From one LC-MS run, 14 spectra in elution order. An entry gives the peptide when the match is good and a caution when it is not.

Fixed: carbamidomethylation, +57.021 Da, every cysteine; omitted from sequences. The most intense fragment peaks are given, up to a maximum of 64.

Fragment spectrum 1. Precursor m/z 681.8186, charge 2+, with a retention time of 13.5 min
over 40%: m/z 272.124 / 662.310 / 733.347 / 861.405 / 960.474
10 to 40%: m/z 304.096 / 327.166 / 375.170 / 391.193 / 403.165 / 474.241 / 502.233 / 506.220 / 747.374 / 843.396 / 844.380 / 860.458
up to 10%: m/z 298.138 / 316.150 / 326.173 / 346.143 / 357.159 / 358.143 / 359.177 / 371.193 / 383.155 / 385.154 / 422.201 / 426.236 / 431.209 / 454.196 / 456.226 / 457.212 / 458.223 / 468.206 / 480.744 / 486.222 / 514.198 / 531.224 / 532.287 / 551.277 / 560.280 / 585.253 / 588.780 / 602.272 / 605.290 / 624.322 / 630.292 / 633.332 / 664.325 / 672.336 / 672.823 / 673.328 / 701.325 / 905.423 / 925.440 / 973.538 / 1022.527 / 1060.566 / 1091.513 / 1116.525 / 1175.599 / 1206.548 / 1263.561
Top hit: VGDMVQAGVDSER (secure)
Calculated mass: 1361.6245 Da; Matched intensity: 74%; Backbone bonds with an ion: 10 of 12; Observed mass: 1361.623 Da; Order taken from the database: S11-R13
Labelled peaks: b3 at 272.124, int. GDM at 304.096, int. DMV at 346.143, int. MVQ at 359.177, a4 at 375.170, b4-H2O at 385.154, y3 at 391.193, b4 at 403.165, y8-H2O²⁺ at 422.201, y8²⁺ at 431.209, a5 at 474.241, y9²⁺ at 480.744, b5 at 502.233, y4 at 506.220, y5 at 605.290, b6 at 630.292, y6 at 662.310, b7 at 701.325, y7 at 733.347, y8-H2O at 843.396, y8-NH3 at 844.380, y8 at 861.405, y9 at 960.474, y10 at 1091.513, y11 at 1206.548, y12 at 1263.561
Probably mixed in: STNSIINTGTAAGR, 2+, precursor 681.85. Ions: y6 at 532.287, y7 at 633.332, y8 at 747.374, y9 at 860.458, y10 at 973.538

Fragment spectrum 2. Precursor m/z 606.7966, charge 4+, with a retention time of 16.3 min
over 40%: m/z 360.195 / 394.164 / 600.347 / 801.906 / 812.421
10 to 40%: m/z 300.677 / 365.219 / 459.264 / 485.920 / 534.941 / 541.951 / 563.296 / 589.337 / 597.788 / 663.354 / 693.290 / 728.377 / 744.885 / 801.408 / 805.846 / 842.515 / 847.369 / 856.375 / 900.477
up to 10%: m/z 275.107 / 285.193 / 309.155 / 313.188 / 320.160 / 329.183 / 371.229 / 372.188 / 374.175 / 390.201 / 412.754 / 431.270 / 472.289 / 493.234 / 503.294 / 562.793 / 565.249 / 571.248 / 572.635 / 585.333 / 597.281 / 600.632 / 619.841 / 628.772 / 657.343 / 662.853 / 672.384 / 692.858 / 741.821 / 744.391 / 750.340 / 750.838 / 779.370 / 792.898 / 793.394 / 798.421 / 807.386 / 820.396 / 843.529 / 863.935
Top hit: KGEDAEREPEDEPQTLPSGLAR (probable)
Calculated mass: 2423.1565 Da; Matched intensity: 18%; Backbone bonds with an ion: 7 of 21; Observed mass: 2423.157 Da; Order taken from the database: K1-D11, S18-R22
Labelled peaks: y6²⁺ at 300.677, y5 at 503.294, y6 at 600.347, b11²⁺ at 628.772, b12²⁺ at 693.290, b13²⁺ at 741.821, b14²⁺ at 805.846, b15-H2O²⁺ at 847.369, b15²⁺ at 856.375

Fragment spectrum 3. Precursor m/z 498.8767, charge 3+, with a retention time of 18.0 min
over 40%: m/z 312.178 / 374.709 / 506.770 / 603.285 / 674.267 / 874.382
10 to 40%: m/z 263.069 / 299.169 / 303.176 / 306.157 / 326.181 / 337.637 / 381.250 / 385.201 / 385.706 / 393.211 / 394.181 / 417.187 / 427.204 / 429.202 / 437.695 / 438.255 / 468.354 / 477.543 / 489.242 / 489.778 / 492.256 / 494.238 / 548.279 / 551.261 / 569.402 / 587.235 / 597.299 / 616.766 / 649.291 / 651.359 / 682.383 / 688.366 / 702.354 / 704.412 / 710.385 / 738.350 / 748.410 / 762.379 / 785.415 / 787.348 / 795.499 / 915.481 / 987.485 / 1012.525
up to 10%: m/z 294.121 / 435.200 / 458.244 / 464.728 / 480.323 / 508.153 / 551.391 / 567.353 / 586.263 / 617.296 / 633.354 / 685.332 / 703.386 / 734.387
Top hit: DM(+15.99)MNLSLSCDHR (probable); alternatively DMM(+15.99)NLSLSCDHR (outside chance)
Calculated mass: 1493.6061 Da; Matched intensity: 30%; Backbone bonds with an ion: 9 of 11; Observed mass: 1493.608 Da; Order taken from the database: D1-M2, H11-R12
Labelled peaks (first sequence): b2 at 263.069, y4²⁺ at 294.121, y2 at 312.178, y5²⁺ at 337.637, y6²⁺ at 394.181, y3 at 427.204, y7²⁺ at 437.695, precursor-CH4SO³⁺ at 477.543, y8²⁺ at 494.238, b4 at 508.153, y9²⁺ at 551.261, y4 at 587.235, y5 at 674.267, y6 at 787.348, y7 at 874.382
Probably mixed in: VRDEPIPAEELAR, 3+, precursor 498.93. Ions: b5 at 597.299, y6 at 688.366, b6 at 710.385, y7 at 785.415

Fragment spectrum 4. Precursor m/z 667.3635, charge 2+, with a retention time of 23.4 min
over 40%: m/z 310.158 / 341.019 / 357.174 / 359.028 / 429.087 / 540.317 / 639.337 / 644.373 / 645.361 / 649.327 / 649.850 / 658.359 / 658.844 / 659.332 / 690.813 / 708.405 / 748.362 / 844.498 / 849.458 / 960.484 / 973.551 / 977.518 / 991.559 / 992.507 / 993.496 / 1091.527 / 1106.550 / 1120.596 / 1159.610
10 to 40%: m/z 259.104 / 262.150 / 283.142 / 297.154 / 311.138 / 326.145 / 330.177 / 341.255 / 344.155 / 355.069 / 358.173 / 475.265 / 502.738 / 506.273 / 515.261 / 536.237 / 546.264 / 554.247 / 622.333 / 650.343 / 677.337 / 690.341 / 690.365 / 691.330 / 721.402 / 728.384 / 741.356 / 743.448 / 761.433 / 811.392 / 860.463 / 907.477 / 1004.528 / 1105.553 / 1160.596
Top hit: GREFTVGLLGER (secure)
Calculated mass: 1332.7150 Da; Matched intensity: 22%; Backbone bonds with an ion: 8 of 11; Observed mass: 1332.712 Da; Order taken from the database: G1-R2, G7-L8, G10-E11
Labelled peaks: b3-NH3 at 326.145, y3-NH3 at 344.155, y6 at 644.373, precursor-H2O²⁺ at 658.359, precursor-NH3²⁺ at 658.844, b6 at 690.365, y7 at 743.448, y8 at 844.498, b8 at 860.463, b9 at 973.551, y9 at 991.559, y10 at 1120.596, b11 at 1159.610

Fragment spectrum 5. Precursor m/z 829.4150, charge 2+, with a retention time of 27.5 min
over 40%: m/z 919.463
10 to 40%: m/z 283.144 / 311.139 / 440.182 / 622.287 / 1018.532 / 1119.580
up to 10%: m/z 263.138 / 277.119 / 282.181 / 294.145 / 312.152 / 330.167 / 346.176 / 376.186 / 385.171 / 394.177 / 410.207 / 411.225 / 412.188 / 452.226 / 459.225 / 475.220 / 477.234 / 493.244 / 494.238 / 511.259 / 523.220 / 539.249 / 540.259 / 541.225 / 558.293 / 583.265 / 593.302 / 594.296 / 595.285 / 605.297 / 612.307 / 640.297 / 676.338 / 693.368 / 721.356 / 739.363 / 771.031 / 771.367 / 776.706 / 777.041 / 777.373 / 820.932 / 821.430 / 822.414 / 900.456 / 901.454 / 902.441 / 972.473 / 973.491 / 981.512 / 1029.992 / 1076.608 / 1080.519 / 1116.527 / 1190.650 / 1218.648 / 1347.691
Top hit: YFEVTVPEGAYNLR (secure)
Calculated mass: 1656.8148 Da; Matched intensity: 77%; Backbone bonds with an ion: 7 of 13; Observed mass: 1656.815 Da; Order taken from the database: Y1-F2, G9-R14
Labelled peaks: int. FE at 277.119, a2 at 283.144, b2 at 311.139, int. EVT at 330.167, int. FEV at 376.186, a3 at 412.188, b3 at 440.182, int. FEVT at 477.234, a4 at 511.259, b4 at 539.249, a5 at 612.307, b5-H2O at 622.287, b5 at 640.297, y6-NH3 at 676.338, y6 at 693.368, b6-H2O at 721.356, b6 at 739.363, y7 at 822.414, y8-H2O at 901.454, y8-NH3 at 902.441, y8 at 919.463, y9 at 1018.532, y10 at 1119.580, y11 at 1218.648, y12 at 1347.691

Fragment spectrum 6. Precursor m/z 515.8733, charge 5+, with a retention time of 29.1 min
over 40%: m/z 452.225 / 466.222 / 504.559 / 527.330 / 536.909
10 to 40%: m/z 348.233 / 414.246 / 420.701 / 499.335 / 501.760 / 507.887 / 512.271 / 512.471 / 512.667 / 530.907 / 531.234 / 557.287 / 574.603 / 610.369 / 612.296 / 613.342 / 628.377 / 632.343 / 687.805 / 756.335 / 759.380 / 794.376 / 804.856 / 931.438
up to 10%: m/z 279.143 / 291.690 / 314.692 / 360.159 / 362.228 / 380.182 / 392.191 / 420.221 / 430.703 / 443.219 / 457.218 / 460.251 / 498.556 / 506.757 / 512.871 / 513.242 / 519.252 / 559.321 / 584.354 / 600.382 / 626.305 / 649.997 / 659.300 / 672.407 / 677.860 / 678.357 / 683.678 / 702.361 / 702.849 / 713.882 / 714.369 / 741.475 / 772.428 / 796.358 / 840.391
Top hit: RLSGLTLLLPHGYEGQGPEHSSAR (secure)
Calculated mass: 2574.3303 Da; Matched intensity: 50%; Backbone bonds with an ion: 14 of 23; Observed mass: 2574.330 Da; Order taken from the database: R1-G4, Y13-E14, G15-Q16, P18-E19, S21-R24
Labelled peaks: y5²⁺ at 279.143, b6²⁺ at 314.692, b7-H2O²⁺ at 362.228, y7²⁺ at 392.191, b4 at 414.246, y4 at 420.221, y8²⁺ at 420.701, a5 at 499.335, y14³⁺ at 504.559, precursor-H2O⁵⁺ at 512.271, precursor-NH3⁵⁺ at 512.471, precursor-NH3⁵⁺ 13C at 512.667, precursor-NH3⁵⁺ 13C2 at 512.871, y10²⁺ at 513.242, b5 at 527.330, y15³⁺ at 536.909, y5 at 557.287, y16³⁺ at 574.603, a6 at 600.382, b6-H2O at 610.369, y17³⁺ at 612.296, b6 at 628.377, y18³⁺ at 649.997, y12²⁺ at 659.300, y19³⁺ at 683.678, y13²⁺ at 687.805, y14²⁺ at 756.335, y15-NH3²⁺ at 796.358, y15²⁺ at 804.856, y8 at 840.391

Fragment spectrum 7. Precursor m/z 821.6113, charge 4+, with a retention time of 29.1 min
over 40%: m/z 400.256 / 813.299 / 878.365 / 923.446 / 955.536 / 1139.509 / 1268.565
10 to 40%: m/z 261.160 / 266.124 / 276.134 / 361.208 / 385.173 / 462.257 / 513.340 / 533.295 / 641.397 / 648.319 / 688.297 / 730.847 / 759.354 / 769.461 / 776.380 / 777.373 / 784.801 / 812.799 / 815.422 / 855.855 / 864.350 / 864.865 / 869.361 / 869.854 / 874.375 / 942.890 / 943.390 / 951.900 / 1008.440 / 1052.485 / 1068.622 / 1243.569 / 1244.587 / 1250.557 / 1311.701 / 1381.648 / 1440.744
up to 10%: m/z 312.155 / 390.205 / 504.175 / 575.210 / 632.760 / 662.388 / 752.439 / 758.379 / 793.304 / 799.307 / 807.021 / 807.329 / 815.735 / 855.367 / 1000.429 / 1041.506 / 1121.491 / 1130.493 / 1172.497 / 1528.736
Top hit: QHPLHYDTCESCGGIFLESEFQDATDVK (probable)
Calculated mass: 3282.4234 Da; Matched intensity: 56%; Backbone bonds with an ion: 13 of 27; Observed mass: 3282.416 Da; Order taken from the database: Q1-H2, P3-Y6, D7-G13, G14-I15, F21-Q22, D26-K28
Labelled peaks: int. IF at 261.160, b2 at 266.124, int. FQ at 276.134, y3 at 361.208, int. FLE at 390.205, y4 at 462.257, y5 at 533.295, b10-NH3²⁺ at 632.760, y6 at 648.319, b6-H2O at 758.379, b6-NH3 at 759.354, b6 at 776.380, b13-NH3²⁺ at 784.801, b13²⁺ at 793.304, b14-NH3²⁺ at 813.299, b15-H2O²⁺ at 869.361, b15-NH3²⁺ at 869.854, b7-NH3 at 874.375, b15²⁺ at 878.365, y8 at 923.446, b16-H2O²⁺ at 942.890, b16-NH3²⁺ at 943.390, b16²⁺ at 951.900, b17²⁺ at 1008.440, y9 at 1052.485, y10 at 1139.509, b20-NH3²⁺ at 1172.497, y11-H2O at 1250.557, y11 at 1268.565, y12 at 1381.648

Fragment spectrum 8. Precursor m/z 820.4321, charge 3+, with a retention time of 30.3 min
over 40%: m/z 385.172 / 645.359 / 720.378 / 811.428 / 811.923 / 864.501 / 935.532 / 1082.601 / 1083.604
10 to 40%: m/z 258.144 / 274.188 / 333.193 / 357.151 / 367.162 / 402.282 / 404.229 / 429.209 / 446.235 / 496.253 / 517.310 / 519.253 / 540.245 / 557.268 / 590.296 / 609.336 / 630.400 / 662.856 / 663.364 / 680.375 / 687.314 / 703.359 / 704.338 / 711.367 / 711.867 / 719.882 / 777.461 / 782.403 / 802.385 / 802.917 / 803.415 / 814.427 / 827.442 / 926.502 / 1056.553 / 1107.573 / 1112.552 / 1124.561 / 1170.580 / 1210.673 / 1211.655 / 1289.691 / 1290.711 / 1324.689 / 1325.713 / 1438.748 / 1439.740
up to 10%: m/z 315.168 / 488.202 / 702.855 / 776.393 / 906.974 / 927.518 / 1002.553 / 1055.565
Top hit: HGTTVIAFVEDPDGYKVELIQK (probable)
Calculated mass: 2458.2744 Da; Matched intensity: 19%; Backbone bonds with an ion: 8 of 21; Observed mass: 2458.274 Da; Order taken from the database: H1-T3, T4-V5, P12-K22
Labelled peaks: y2-NH3 at 258.144, b5 at 496.253, b6 at 609.336, y11²⁺ at 645.359, b7 at 680.375, precursor-H2O³⁺ at 814.427, b8 at 827.442, b9 at 926.502, b10 at 1055.565, y19²⁺ at 1082.601, b11 at 1170.580, y11 at 1289.691

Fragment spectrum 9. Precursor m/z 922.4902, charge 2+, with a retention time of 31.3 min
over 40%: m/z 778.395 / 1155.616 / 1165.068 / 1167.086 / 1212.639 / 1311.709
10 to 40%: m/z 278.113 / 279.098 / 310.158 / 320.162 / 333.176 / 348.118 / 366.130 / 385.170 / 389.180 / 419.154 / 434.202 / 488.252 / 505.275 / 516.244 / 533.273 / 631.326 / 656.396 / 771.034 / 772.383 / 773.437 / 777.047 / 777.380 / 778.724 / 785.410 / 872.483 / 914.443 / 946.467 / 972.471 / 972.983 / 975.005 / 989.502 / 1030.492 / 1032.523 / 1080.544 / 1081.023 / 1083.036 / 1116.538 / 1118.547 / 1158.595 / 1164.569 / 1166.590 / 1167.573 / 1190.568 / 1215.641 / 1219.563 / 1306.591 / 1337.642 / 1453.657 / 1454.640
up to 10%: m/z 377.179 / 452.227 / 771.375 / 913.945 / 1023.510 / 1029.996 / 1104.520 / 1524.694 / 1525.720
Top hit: GVYNVVGPGEVPLSAVMR (probable)
Calculated mass: 1842.9662 Da; Matched intensity: 23%; Backbone bonds with an ion: 7 of 17; Observed mass: 1842.966 Da; Order taken from the database: G1-Y3, P8-E10, P12-R18
Labelled peaks: b3 at 320.162, int. VYN at 377.179, b4 at 434.202, a5 at 505.275, b5-NH3 at 516.244, b5 at 533.273, y7 at 773.437, b10 at 972.471, y11 at 1155.616, y12 at 1212.639, y13 at 1311.709

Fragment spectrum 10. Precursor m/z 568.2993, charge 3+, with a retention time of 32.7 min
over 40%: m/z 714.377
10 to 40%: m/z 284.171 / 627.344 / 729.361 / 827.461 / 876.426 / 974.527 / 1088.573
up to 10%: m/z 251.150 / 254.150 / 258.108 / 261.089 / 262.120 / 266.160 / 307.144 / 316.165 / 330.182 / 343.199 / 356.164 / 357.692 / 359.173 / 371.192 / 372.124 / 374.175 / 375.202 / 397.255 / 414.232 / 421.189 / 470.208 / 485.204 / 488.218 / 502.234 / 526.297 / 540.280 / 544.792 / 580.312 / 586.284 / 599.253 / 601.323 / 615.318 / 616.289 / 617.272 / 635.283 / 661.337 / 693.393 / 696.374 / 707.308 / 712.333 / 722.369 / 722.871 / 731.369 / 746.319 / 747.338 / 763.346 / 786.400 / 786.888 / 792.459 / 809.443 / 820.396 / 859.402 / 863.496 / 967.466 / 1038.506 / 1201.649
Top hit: LQEMLNFISTEIHK (secure)
Calculated mass: 1701.8760 Da; Matched intensity: 76%; Backbone bonds with an ion: 11 of 13; Observed mass: 1701.876 Da; Order taken from the database: L1-Q2, H13-K14
Labelled peaks: int. IH at 251.150, int. QE at 258.108, int. EM at 261.089, int. NF at 262.120, y2-H2O at 266.160, y2 at 284.171, a3 at 343.199, int. EML-H2O at 356.164, y6²⁺ at 357.692, int. MLN at 359.173, b3 at 371.192, int. EML at 374.175, int. LNF at 375.202, y3 at 397.255, y7²⁺ at 414.232, b4-NH3 at 485.204, int. EMLN at 488.218, b4 at 502.234, y4 at 526.297, y9²⁺ at 544.792, b5 at 615.318, y5 at 627.344, y6-H2O at 696.374, b6-NH3 at 712.333, y6 at 714.377, y12-H2O²⁺ at 722.369, y12-H2O²⁺ 13C at 722.871, b6 at 729.361, y12²⁺ at 731.369, y13-H2O²⁺ at 786.400, y13-NH3²⁺ at 786.888, y7-H2O at 809.443, y7 at 827.461, b7-NH3 at 859.402, b7 at 876.426, y8 at 974.527, y9 at 1088.573, y10 at 1201.649

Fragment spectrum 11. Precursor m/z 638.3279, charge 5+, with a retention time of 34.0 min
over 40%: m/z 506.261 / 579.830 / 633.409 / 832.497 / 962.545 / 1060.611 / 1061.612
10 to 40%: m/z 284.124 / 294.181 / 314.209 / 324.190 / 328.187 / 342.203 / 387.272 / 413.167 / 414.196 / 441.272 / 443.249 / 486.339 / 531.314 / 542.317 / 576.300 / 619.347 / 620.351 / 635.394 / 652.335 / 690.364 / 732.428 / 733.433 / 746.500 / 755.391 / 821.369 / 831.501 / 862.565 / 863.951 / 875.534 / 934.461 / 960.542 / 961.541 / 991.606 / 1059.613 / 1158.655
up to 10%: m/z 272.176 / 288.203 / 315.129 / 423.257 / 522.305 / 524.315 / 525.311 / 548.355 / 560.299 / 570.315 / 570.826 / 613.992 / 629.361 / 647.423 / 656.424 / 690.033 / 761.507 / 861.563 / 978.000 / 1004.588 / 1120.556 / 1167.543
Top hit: YLRDGDTLWLDLGSGAHAVTDVTFRPPSK (uncertain)
Observed mass: 3186.603 Da
Labelled peaks: y17³⁺ at 576.300, y18³⁺ at 613.992, y19³⁺ at 652.335, y20³⁺ at 690.033, y20³⁺ 13C at 690.364, b7 at 821.369, y17²⁺ at 863.951, b8 at 934.461, y19²⁺ at 978.000, b9 at 1120.556
Probably mixed in: EIVVEGQPGEELFVVIR, 3+, precursor 638.35. Ions: y2 at 288.203, b3 at 342.203, y3 at 387.272, b4 at 441.272, y4 at 486.339, b5 at 570.315, y5 at 633.409, b7 at 755.391, y7 at 875.534, y10 at 1158.655, b11 at 1167.543

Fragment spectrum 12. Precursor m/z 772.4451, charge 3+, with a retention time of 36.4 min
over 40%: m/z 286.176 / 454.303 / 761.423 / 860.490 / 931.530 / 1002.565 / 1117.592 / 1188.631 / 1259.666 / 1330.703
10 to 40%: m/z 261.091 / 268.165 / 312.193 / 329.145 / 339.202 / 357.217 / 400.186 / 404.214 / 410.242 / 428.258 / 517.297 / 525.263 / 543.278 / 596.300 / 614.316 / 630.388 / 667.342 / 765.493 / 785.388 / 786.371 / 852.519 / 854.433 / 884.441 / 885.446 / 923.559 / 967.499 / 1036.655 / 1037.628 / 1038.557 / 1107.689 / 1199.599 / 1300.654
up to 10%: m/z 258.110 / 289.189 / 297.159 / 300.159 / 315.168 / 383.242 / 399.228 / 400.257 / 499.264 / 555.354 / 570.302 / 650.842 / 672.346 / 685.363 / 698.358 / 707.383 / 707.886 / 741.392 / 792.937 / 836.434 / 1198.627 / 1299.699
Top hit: LQPSLPTADTALALASPLTPPLK (probable)
Calculated mass: 2314.3148 Da; Matched intensity: 15%; Backbone bonds with an ion: 8 of 22; Observed mass: 2314.313 Da; Order taken from the database: L1-P3, S4-L12, P17-L18, P20-K23
Labelled peaks: b3 at 339.202, y7²⁺ at 383.242, y4 at 454.303, y5 at 555.354, y7 at 765.493, y8 at 852.519, y9 at 923.559, y10 at 1036.655, y11 at 1107.689
Probably mixed in: TLAAADAAVMLIDAAK, 2+, precursor 772.92. Ions: b3 at 286.176, y3 at 289.189, b4 at 357.217, y4 at 404.214, y5 at 517.297, b6 at 543.278, b7 at 614.316, y6 at 630.388, y7 at 761.423, y8 at 860.490, y9 at 931.530, y10 at 1002.565, y11 at 1117.592, y12 at 1188.631, y13 at 1259.666, y14 at 1330.703

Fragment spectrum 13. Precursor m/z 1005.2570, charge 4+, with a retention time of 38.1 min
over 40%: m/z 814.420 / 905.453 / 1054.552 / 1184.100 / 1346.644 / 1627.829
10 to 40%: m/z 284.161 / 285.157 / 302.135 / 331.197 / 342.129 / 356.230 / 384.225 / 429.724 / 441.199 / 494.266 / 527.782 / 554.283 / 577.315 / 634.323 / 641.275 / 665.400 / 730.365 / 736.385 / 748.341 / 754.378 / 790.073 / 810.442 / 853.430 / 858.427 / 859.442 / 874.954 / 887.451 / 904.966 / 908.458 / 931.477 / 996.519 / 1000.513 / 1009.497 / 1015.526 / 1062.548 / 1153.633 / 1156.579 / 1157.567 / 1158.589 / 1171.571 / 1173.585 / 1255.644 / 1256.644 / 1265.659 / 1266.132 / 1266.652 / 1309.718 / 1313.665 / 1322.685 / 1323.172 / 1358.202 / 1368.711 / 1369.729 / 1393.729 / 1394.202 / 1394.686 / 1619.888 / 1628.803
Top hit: STLFNALSAAGAQAANYPFCTIEPNVGVVPVPDDRLDK (probable)
Calculated mass: 4016.9942 Da; Matched intensity: 34%; Backbone bonds with an ion: 10 of 37; Observed mass: 4016.999 Da; Order taken from the database: S1-A6, L7-A14, A15-N16, P18-I22, P24-V26, G27-V28, P30-V31, P32-K38
Labelled peaks: b3-H2O at 284.161, y7²⁺ at 429.724, y9²⁺ at 527.782, y10²⁺ at 577.315, b6 at 634.323, b7-NH3 at 730.365, int. PFCTIE at 748.341, y15²⁺ at 810.442, y7 at 858.427, y16²⁺ at 874.954, b9-H2O at 887.451, b11-H2O at 1015.526, y9 at 1054.552, y10 at 1153.633, y21²⁺ at 1184.100, y22-H2O²⁺ at 1256.644, y22²⁺ at 1265.659, y12 at 1309.718, y23-H2O²⁺ at 1313.665, y24²⁺ at 1358.202, y15 at 1619.888

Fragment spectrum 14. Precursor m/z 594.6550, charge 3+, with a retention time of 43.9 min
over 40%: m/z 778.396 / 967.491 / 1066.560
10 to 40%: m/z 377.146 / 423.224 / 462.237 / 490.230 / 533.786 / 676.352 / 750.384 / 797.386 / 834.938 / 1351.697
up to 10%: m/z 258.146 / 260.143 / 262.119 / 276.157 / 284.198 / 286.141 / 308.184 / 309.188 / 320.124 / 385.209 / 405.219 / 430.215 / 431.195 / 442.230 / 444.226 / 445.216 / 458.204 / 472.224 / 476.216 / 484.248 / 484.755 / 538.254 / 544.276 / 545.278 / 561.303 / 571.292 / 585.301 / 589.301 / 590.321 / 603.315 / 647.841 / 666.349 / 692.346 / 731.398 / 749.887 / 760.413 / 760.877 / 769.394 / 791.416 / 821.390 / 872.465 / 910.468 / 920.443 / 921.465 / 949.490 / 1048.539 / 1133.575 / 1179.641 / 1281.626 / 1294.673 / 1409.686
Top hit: ILGFGDIVGLMKDFEK (secure)
Calculated mass: 1780.9433 Da; Matched intensity: 80%; Backbone bonds with an ion: 14 of 15; Observed mass: 1780.943 Da; Order taken from the database: E15-K16
Labelled peaks: y2-H2O at 258.146, int. MK at 260.143, int. GFG at 262.119, y2 at 276.157, b3 at 284.198, int. GDI at 286.141, int. FGD at 320.124, int. GFGD at 377.146, int. GDIV at 385.209, y3-H2O at 405.219, y3 at 423.224, y8²⁺ at 484.248, y9²⁺ at 533.786, y4 at 538.254, b6-H2O at 585.301, y10²⁺ at 590.321, b6 at 603.315, y11²⁺ at 647.841, y5 at 666.349, y12²⁺ at 676.352, y13²⁺ at 749.887, y13²⁺ 13C at 750.384, y14-H2O²⁺ at 769.394, y14²⁺ at 778.396, y6 at 797.386, y15²⁺ at 834.938, y7 at 910.468, y8-H2O at 949.490, y8 at 967.491, y9-H2O at 1048.539, y9 at 1066.560, y10 at 1179.641, y11 at 1294.673, y12 at 1351.697

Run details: In terms of species, the sample is from Myxococcus xanthus. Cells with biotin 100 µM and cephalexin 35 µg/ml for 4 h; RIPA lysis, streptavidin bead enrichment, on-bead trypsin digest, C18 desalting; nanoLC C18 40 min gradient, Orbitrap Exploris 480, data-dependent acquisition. Conditions of this sample: material: cells; treatment: biotin 100 µM and cephalexin 35 µg/ml; time: 4 h; medium: 1% CTT liquid medium; extract: streptavidin enrichment of biotinylated proteins, on-bead tryptic digest. Digestion: trypsin. Acquisition: HCD on Orbitrap Exploris 480.